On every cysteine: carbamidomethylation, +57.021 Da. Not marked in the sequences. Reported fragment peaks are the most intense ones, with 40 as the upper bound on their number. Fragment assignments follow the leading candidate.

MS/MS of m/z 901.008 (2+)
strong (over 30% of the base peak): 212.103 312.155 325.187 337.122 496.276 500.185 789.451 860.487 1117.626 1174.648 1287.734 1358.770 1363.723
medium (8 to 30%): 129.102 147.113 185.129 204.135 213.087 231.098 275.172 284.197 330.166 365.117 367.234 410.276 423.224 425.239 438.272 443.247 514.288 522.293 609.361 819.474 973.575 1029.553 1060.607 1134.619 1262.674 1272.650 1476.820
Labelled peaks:
mz,ion
147.113,y(1) +K
423.224,y(3) +FE
522.293,y(4) +V
789.451,y(7) +PAV
860.487,y(8) +A
973.575,y(9) +L
1060.607,y(10) +S
1117.626,y(11) +G
1174.648,y(12) +G
1287.734,y(13) +L
1358.770,y(14) +A
231.098,b(2) +ET
330.166,b(3) +V
443.247,b(4) +L
514.288,b(5) +A
129.102,y(1)-18
213.087,b(2)-18
312.155,b(3)-18
425.239,b(4)-18
496.276,b(5)-18
609.361,b(6)-18
185.129,LA internal
284.197,VLA internal
367.234,PAVV internal
Hits:
1. ETVLALGGSLAPAVVFEK (99%)
Mods: none
Calculated mass: 1800.0033 Da
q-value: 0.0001
Protein match: oligopeptidase A (prlC, P74571)
Residues: 674-691
Precursor neutral mass: 1800.001 Da
Order not shown by the fragments: E1-T2, P12-V14, F16-E17

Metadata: Source organism: Synechocystis sp. PCC 6803 substr. GT-I. Conditions of this sample: strain: PCC 6803 substrain GT-I; material: cells; medium: BG-11; setting: turbidostat photobioreactor, artificial day-night light regime, 7% CO2. Digestion was done with trypsin. MS instrument: Q Exactive HF | fragmentation: HCD.